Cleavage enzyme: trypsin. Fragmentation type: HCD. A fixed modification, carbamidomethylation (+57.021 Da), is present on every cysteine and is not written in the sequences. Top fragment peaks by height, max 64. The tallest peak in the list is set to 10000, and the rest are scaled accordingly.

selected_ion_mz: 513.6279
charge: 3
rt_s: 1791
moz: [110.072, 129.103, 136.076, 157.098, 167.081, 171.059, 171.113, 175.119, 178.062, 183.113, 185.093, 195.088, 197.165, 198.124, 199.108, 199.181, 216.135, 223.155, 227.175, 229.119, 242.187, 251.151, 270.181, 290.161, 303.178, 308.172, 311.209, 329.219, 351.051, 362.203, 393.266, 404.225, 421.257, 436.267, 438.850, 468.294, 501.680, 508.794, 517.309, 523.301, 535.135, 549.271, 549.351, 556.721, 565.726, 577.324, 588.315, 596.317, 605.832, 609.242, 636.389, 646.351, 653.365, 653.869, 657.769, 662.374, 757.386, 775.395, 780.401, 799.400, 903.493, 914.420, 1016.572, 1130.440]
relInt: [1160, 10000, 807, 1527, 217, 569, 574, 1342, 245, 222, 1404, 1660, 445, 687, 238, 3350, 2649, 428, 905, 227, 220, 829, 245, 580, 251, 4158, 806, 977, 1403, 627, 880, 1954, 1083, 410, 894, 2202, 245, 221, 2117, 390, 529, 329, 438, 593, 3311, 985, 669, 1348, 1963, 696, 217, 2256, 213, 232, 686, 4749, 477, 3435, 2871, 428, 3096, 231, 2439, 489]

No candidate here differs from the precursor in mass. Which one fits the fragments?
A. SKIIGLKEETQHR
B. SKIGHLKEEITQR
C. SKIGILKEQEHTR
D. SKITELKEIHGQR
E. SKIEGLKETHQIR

Option B: SKIGHLKEEITQR. Ion matches (b and y): 5 for A, 16 for B, 6 for C, 6 for D and 5 for E.

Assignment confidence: 0.99
What each peak is: 110.072 is immonium H, 171.113 is int IG, 175.119 is y1, 195.088 is int GH, 198.124 is b2-H2O, 199.108 is b2-NH3, 216.135 is b2, 223.155 is int HL-CO, 242.187 is int KI, 251.151 is int HL, 303.178 is y2, 308.172 is int IGH, 311.209 is b3-H2O, 329.219 is b3, 404.225 is y3, 421.257 is int IGHL, 436.267 is int KIGH, 508.794 is y8++, 517.309 is y4, 523.301 is b5, 577.324 is y9++, 605.832 is y10++, 636.389 is b6, 646.351 is y5, 653.365 is y11-H2O++, 653.869 is y11-H2O++ M+1, 662.374 is y11++, 757.386 is y6-H2O, 775.395 is y6, 903.493 is y7, 1016.572 is y8